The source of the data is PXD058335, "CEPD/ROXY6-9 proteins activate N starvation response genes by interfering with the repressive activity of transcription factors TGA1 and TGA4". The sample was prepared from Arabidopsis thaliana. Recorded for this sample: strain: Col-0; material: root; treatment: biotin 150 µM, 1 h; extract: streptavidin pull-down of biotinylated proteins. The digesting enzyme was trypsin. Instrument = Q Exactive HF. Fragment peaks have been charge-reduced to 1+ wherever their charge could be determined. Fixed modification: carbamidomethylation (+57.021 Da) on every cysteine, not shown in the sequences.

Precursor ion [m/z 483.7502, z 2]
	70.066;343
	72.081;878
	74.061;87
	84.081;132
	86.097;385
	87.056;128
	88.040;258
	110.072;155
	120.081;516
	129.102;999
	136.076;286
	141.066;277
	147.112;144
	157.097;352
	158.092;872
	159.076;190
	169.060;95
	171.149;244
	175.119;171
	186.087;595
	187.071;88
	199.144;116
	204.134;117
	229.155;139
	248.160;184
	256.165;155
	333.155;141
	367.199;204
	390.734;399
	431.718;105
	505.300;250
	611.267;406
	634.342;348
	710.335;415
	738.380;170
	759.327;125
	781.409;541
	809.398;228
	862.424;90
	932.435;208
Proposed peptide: NAFESAVTK
Assignment confidence: 0.95
Formula: C42H67N11O15; Calculated monoisotopic mass: 965.4818 Da; Mass error: +4.2 ppm; Explained intensity: 55%; Bond coverage: 5 of 8; Protein's organism: Arabidopsis thaliana; Precursor neutral mass: 965.486 Da
Assigned peaks: 72.081: V immonium; 74.061: T immonium; 84.081: K-NH3 immonium; 87.056: a1+; 120.081: F immonium; 129.102: y1-H2O+; 141.066: internal-SA-H2O; 147.112: y1+; 158.092: a2+; 159.076: internal-SA; 169.060: b2-NH3+; 186.087: b2+; 248.160: y2+; 333.155: b3+; 505.300: y5+; 634.342: y6+; 781.409: y7+